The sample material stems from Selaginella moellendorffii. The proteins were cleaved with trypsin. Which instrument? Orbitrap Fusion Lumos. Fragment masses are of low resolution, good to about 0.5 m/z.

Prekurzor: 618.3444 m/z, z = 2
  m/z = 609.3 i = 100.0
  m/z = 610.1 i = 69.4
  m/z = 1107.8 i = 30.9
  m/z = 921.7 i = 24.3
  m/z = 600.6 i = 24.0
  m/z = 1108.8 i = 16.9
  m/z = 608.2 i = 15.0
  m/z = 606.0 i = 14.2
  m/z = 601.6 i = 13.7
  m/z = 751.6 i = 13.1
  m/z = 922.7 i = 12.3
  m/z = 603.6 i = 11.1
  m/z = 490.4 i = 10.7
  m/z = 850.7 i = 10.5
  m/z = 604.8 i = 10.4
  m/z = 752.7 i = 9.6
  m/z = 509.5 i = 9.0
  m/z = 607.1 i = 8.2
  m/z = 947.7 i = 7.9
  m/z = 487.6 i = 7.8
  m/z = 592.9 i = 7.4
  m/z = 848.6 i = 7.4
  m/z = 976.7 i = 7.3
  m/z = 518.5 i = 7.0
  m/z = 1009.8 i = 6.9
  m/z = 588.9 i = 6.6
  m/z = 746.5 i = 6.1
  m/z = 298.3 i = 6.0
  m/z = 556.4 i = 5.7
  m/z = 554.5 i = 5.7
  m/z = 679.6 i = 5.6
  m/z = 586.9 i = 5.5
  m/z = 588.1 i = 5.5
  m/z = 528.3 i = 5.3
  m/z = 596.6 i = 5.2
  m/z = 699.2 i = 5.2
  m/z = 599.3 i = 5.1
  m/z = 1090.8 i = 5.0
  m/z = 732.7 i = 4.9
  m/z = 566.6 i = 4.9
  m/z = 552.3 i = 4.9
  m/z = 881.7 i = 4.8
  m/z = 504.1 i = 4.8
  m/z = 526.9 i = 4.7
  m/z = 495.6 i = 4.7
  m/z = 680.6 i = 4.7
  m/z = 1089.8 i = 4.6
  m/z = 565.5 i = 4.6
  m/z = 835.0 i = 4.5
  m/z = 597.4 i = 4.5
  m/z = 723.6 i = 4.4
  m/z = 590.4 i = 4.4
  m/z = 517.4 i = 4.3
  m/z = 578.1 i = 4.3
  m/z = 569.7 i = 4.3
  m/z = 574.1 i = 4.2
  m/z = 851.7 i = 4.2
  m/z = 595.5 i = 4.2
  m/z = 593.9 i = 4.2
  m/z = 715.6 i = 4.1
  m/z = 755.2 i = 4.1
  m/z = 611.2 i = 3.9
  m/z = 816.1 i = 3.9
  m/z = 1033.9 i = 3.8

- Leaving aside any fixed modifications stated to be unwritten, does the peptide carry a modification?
  The answer is no.

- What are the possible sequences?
  KWAVAYLDAAK
Assignment confidence: almost certain
Alternative assignments: nothing close

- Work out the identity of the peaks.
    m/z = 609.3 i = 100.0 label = precursor-H2O++
  m/z = 610.1 i = 69.4 label = unassigned
  m/z = 1107.8 i = 30.9 label = y(10)
  m/z = 921.7 i = 24.3 label = y(9)
  m/z = 600.6 i = 24.0 label = unassigned
  m/z = 1108.8 i = 16.9 label = y(10) iso1
  m/z = 608.2 i = 15.0 label = unassigned
  m/z = 606.0 i = 14.2 label = unassigned
  m/z = 601.6 i = 13.7 label = unassigned
  m/z = 751.6 i = 13.1 label = y(7)
  m/z = 922.7 i = 12.3 label = y(9) iso1
  m/z = 603.6 i = 11.1 label = unassigned
  m/z = 490.4 i = 10.7 label = unassigned
  m/z = 850.7 i = 10.5 label = y(8)
  m/z = 604.8 i = 10.4 label = unassigned
  m/z = 752.7 i = 9.6 label = unassigned
  m/z = 509.5 i = 9.0 label = unassigned
  m/z = 607.1 i = 8.2 label = unassigned
  m/z = 947.7 i = 7.9 label = b(8)
  m/z = 487.6 i = 7.8 label = unassigned
  m/z = 592.9 i = 7.4 label = unassigned
  m/z = 848.6 i = 7.4 label = unassigned
  m/z = 976.7 i = 7.3 label = unassigned
  m/z = 518.5 i = 7.0 label = unassigned
  m/z = 1009.8 i = 6.9 label = unassigned
  m/z = 588.9 i = 6.6 label = unassigned
  m/z = 746.5 i = 6.1 label = unassigned
  m/z = 298.3 i = 6.0 label = b(2)-NH3
  m/z = 556.4 i = 5.7 label = unassigned
  m/z = 554.5 i = 5.7 label = y(10)++
  m/z = 679.6 i = 5.6 label = unassigned
  m/z = 586.9 i = 5.5 label = unassigned
  m/z = 588.1 i = 5.5 label = unassigned
  m/z = 528.3 i = 5.3 label = unassigned
  m/z = 596.6 i = 5.2 label = unassigned
  m/z = 699.2 i = 5.2 label = unassigned
  m/z = 599.3 i = 5.1 label = unassigned
  m/z = 1090.8 i = 5.0 label = y(10)-NH3
  m/z = 732.7 i = 4.9 label = unassigned
  m/z = 566.6 i = 4.9 label = unassigned
  m/z = 552.3 i = 4.9 label = unassigned
  m/z = 881.7 i = 4.8 label = unassigned
  m/z = 504.1 i = 4.8 label = unassigned
  m/z = 526.9 i = 4.7 label = unassigned
  m/z = 495.6 i = 4.7 label = unassigned
  m/z = 680.6 i = 4.7 label = unassigned
  m/z = 1089.8 i = 4.6 label = unassigned
  m/z = 565.5 i = 4.6 label = unassigned
  m/z = 835.0 i = 4.5 label = unassigned
  m/z = 597.4 i = 4.5 label = unassigned
  m/z = 723.6 i = 4.4 label = unassigned
  m/z = 590.4 i = 4.4 label = unassigned
  m/z = 517.4 i = 4.3 label = y(5)
  m/z = 578.1 i = 4.3 label = unassigned
  m/z = 569.7 i = 4.3 label = unassigned
  m/z = 574.1 i = 4.2 label = unassigned
  m/z = 851.7 i = 4.2 label = y(8) iso1
  m/z = 595.5 i = 4.2 label = unassigned
  m/z = 593.9 i = 4.2 label = unassigned
  m/z = 715.6 i = 4.1 label = unassigned
  m/z = 755.2 i = 4.1 label = unassigned
  m/z = 611.2 i = 3.9 label = unassigned
  m/z = 816.1 i = 3.9 label = unassigned
  m/z = 1033.9 i = 3.8 label = unassigned

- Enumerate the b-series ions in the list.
  b8.

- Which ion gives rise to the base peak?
  Identity of m/z 609.3: precursor-H2O++ - the whole peptide after loss of water.